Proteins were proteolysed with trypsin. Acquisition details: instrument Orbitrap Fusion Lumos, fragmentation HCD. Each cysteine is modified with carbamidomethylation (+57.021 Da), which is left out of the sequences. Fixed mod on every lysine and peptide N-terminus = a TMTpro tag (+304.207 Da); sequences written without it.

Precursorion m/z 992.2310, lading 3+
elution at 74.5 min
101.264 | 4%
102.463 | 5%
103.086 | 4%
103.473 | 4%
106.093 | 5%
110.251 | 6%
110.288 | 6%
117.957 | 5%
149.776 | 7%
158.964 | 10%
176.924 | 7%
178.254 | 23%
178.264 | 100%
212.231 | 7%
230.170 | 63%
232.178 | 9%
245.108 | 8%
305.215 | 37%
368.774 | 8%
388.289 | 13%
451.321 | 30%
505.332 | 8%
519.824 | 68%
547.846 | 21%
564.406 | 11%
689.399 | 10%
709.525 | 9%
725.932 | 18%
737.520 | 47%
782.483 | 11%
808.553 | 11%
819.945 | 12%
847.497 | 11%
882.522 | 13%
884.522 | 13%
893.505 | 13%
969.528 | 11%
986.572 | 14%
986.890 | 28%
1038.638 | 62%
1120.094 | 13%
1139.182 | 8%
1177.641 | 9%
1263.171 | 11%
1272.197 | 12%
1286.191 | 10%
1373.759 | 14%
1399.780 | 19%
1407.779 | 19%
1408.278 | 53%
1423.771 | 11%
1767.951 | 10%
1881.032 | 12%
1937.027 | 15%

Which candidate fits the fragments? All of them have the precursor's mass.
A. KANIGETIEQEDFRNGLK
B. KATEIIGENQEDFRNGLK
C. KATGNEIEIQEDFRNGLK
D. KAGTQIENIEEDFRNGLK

Best fit: D

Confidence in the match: near certain
Fragment matches: 451.321 -> y1 | 564.406 -> y2 | 1038.638 -> y6 | 519.824 -> y6++ | 819.945 -> y11++ | 1767.951 -> y12 | 1881.032 -> y13 | 737.520 -> b1 | 808.553 -> b2 | 547.846 -> b5++ | 725.932 -> b8++ | 782.483 -> b9++ | 1937.027 -> b12 | 1177.641 -> b15++ | 709.525 -> a1 | 986.572 -> prec-NH3+++ | 305.215 -> tag ion